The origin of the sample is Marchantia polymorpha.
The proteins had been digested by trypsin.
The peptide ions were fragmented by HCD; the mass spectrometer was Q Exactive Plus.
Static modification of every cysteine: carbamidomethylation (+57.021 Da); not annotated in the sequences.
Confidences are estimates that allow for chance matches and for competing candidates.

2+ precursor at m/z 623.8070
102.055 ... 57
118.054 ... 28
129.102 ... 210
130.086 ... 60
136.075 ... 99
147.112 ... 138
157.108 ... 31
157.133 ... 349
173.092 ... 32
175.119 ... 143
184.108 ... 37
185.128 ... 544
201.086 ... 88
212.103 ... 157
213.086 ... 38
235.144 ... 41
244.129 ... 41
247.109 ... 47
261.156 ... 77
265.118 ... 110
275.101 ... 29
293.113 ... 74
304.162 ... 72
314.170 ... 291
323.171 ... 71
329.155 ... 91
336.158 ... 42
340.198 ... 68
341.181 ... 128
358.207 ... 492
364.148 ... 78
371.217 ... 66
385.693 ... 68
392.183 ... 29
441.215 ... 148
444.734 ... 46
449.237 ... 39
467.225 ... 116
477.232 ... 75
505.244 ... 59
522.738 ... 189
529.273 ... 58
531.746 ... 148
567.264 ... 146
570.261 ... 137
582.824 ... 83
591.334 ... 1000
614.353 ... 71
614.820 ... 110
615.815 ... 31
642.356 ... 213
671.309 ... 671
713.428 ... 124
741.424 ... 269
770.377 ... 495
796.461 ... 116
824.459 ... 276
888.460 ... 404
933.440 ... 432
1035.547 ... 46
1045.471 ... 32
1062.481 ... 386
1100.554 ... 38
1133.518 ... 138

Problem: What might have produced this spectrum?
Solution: LAEYVTEHER, probability 99%

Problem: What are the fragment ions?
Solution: 175.119 = y(1), 304.162 = y(2), 441.215 = y(3), 570.261 = y(4), 671.309 = y(5), 336.158 = y(5)++, 770.377 = y(6), 385.693 = y(6)++, 933.440 = y(7), 467.225 = y(7)++, 1062.481 = y(8), 531.746 = y(8)++, 1133.518 = y(9), 567.264 = y(9)++, 185.128 = b(2), 314.170 = b(3), 477.232 = b(4), 157.108 = y(1)-H2O, 522.738 = y(8)-H2O++, 157.133 = a(2), 449.237 = a(4), 173.092 = int(AE-CO), 201.086 = int(AE), 265.118 = int(EY-CO), 275.101 = int(EY-H2O), 293.113 = int(EY), 364.148 = int(AEY), 392.183 = int(EYV), 102.055 = immonium E, 136.075 = immonium Y
Further peaks fit a co-eluting peptide: RGDSLIVM[Oxidation]PNK (2+), giving 147.112 = y(1), 261.156 = y(2), 329.155 = b(3), 358.207 = y(3), 505.244 = y(4), 529.273 = b(5), 642.356 = b(6), 741.424 = b(7), 888.460 = b(8)